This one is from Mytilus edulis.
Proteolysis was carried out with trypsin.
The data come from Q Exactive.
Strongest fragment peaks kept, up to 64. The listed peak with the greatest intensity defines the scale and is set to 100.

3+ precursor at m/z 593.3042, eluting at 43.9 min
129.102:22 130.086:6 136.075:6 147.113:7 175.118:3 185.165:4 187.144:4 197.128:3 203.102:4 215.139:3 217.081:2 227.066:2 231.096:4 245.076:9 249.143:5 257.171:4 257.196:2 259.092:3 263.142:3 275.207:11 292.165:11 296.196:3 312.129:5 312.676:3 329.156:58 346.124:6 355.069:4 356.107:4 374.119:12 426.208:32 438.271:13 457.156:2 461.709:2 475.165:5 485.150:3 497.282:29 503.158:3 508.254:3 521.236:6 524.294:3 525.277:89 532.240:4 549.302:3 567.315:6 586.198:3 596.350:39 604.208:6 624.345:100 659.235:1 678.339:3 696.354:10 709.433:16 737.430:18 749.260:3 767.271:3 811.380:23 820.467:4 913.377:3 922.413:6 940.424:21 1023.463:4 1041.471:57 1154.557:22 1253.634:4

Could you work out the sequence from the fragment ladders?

For precursor m/z 593.3042 and charge 3+: neutral mass 1776.891 Da.

y series | from C-terminus | start H2O + H+ (19.018):
y1 147.113: +128.095 = K
y2 275.207: +128.094 = K
y3 438.271: +163.064 = Y
y4 567.315: +129.044 = E
y5 696.354: +129.039 = E
y6 811.380: +115.026 = D
y7 940.424: +129.044 = E
y8 1041.471: +101.047 = T
y9 1154.557: +113.086 = L/I
y10 1253.634: +99.077 = V
What is left from the last y ion to MH+: 524.26 = a stretch of undetermined residues

b series, N-terminal residue first, counted from a proton (1.007):
b(n) 329.156: +328.149 = a stretch of undetermined residues
b(n) 426.208: +97.052 = P
b(n) 525.277: +99.069 = V
b(n) 624.345: +99.068 = V
b(n) 737.430: +113.085 = L/I

Combined: <gap 328.149>PVVLTEDEEYKK. These steps give only the mass of each gap. Mass does not tell L from I, so L stands for either.

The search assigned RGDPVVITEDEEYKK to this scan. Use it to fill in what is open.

- RGD: calculated 328.150, observed 328.149
Peptide mass: 1776.889 Da (calculated).

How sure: near certain
Fragment annotation: 129.102: y1-H2O | 130.086: y1-NH3 | 136.075: Y immonium | 147.113: y1 | 187.144: internal IT-CO | 197.128: internal PV | 203.102: internal TE-CO | 215.139: internal IT | 217.081: internal ED-CO | 227.066: internal ED-H2O | 231.096: internal TE | 245.076: internal ED | 257.196: y2-H2O | 259.092: internal EE | 263.142: b5²⁺ | 275.207: y2 | 292.165: internal YK | 296.196: internal PVV | 312.129: b3-NH3 | 312.676: b6²⁺ | 329.156: b3 | 346.124: internal TED | 356.107: internal EDE-H2O | 374.119: internal EDE | 426.208: b4 | 438.271: y3 | 461.709: y7-H2O²⁺ | 475.165: internal TEDE | 497.282: a5 | 503.158: internal EDEE | 508.254: b5-NH3 | 521.236: y8²⁺ | 525.277: b5 | 549.302: y4-H2O | 567.315: y4 | 596.350: a6 | 624.345: b6 | 678.339: y5-H2O | 696.354: y5 | 709.433: a7 | 737.430: b7 | 811.380: y6 | 820.467: b8-H2O | 922.413: y7-H2O | 940.424: y7 | 1023.463: y8-H2O | 1041.471: y8 | 1154.557: y9 | 1253.634: y10